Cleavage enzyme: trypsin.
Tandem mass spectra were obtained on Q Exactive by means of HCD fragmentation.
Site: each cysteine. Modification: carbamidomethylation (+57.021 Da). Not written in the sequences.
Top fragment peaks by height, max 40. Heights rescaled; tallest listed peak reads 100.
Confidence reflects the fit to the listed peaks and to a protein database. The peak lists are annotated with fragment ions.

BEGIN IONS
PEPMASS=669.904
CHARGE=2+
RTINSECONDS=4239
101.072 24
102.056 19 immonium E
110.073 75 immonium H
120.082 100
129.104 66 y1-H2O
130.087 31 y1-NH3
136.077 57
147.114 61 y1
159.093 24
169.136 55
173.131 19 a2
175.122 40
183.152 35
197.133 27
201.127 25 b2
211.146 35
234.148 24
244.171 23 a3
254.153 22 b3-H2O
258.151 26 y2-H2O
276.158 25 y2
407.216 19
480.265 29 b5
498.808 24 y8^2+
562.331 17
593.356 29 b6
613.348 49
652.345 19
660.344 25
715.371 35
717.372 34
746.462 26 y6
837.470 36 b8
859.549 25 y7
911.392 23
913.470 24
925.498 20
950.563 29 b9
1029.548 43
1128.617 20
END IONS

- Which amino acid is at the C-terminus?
  Residue: lysine (K).

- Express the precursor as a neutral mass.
  Result 1337.793 Da; calc: (m/z − 1.00728) × 2.

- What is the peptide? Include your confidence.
  ISAAHIIMIIEK
Estimated probability: 99%

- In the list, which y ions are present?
  y1, y2, y6, y7 and y8.